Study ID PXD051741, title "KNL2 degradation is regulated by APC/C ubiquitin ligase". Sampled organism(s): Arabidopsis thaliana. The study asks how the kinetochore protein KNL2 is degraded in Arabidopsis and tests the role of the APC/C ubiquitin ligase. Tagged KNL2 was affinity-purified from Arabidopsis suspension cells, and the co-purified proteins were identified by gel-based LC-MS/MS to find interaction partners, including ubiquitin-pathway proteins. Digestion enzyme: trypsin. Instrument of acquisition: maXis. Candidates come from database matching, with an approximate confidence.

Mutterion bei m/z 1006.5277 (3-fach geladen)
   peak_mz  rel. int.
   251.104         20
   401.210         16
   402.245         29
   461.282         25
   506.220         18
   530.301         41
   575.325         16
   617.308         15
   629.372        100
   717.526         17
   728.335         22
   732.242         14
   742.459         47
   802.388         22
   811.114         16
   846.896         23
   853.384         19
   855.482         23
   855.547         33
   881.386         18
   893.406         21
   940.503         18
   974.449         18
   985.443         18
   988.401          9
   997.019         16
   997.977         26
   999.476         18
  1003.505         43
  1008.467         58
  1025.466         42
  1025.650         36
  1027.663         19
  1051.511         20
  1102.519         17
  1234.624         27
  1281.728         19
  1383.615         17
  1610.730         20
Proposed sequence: YQGIGLDEMLLNEATENTGLLLVQVQR, probability 60%
Observed mass: 3016.561 Da
Peak assignments: y3 (402.25); y4 (530.30); y5 (629.37); y6 (742.46); y7 (855.55); y9 (1025.65); y17-H2O^2 (940.50); b10-H2O (1102.52)